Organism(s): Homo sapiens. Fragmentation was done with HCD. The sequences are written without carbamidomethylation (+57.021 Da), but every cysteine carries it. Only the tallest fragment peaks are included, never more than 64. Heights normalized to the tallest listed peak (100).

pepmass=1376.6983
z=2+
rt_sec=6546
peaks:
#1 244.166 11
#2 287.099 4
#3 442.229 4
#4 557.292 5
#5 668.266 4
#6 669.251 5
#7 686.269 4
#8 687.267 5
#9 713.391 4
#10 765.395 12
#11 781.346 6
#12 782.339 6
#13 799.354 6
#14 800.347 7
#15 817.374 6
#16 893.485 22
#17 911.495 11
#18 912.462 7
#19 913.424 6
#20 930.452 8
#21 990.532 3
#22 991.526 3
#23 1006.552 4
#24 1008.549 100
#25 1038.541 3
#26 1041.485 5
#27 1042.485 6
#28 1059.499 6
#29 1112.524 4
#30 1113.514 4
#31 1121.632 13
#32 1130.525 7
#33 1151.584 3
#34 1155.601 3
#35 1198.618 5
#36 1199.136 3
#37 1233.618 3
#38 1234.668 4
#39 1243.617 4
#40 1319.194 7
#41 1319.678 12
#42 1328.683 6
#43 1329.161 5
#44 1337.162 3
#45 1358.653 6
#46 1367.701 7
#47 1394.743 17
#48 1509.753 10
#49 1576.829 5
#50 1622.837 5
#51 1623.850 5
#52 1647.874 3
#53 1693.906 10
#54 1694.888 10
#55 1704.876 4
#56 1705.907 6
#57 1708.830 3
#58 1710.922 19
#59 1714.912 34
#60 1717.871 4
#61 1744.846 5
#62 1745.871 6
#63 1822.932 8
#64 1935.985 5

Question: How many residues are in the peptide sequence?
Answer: It has 26 residues.

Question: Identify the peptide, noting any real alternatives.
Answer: DGNASGTTLLEALDCILPPTRPTDKP [99%]

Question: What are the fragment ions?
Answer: 244.166 = y2; 287.099 = b3; 442.229 = y4-H2O; 557.292 = y5; 686.269 = b8-H2O; 687.267 = b8-NH3; 713.391 = y6; 799.354 = b9-H2O; 800.347 = b9-NH3; 817.374 = b9; 893.485 = y8-H2O; 911.495 = y8; 913.424 = b10-NH3; 930.452 = b10; 990.532 = y9-H2O; 991.526 = y9-NH3; 1008.549 = y9; 1041.485 = b11-H2O; 1042.485 = b11-NH3; 1059.499 = b11; 1112.524 = b12-H2O; 1113.514 = b12-NH3; 1121.632 = y10; 1130.525 = b12; 1243.617 = b13; 1319.194 = y25++; 1358.653 = b14; 1367.701 = precursor-H2O++; 1394.743 = y12; 1509.753 = y13; 1622.837 = y14; 1623.850 = y14 M+1; 1693.906 = y15; 1744.846 = b17; 1822.932 = y16

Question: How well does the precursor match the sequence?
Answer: Since the calculated m/z is 1376.6947, the error works out to +2.6 ppm.

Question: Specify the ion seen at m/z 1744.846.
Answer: m/z 1744.846: b17, the first 17 residues (DGNASGTTLLEALDCIL), charge 1+.